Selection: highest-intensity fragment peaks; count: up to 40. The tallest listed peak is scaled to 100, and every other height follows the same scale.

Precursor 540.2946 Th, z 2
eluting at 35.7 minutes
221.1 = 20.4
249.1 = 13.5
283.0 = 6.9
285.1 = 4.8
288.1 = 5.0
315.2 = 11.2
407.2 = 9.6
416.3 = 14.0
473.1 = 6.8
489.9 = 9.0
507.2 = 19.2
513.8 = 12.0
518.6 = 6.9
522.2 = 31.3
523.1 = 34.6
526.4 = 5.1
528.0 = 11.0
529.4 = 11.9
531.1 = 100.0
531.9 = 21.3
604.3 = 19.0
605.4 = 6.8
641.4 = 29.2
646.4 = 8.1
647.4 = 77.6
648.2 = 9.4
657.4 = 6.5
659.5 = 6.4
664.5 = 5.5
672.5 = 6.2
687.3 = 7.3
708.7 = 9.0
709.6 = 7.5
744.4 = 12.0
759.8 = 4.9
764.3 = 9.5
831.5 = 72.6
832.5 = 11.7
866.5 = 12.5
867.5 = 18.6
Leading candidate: TFSSQIQLR (prob. 0.99)
Modified residues: none
Molecular formula: C47H78N14O15
Calculated mass: 1078.5771 Da
Explained intensity: 56%
Cleavages seen: 7 of 8
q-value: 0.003
Observed mass: 1078.575 Da
Order not shown by the fragments: L8-R9
Peaks accounted for:
221.1 → a2
249.1 → b2
288.1 → y2
407.2 → y7-H2O^2+
416.3 → y3
489.9 → y8^2+
529.4 → y4
531.1 → prec-H2O^2+
646.4 → b6-H2O
647.4 → b6-NH3
648.2 → b6-NH3 13C
657.4 → y5
664.5 → b6
744.4 → y6
831.5 → y7
832.5 → y7 13C

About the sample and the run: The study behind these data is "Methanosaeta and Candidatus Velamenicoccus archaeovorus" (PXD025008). Recorded for this sample: run type: fraction series; organism: Methanosaeta and Candidatus Velamenicoccus archaeovorus (enrichment culture); material: cells; medium: methanogenic medium with limonene as carbon source; extract: 10 000 S pellet (10kS cells); fraction: gel slice 01. Digested with trypsin. Peptides were fragmented with CID and the spectra were recorded on LTQ Orbitrap Velos. The fragment scans are low resolution (about ±0.5 m/z).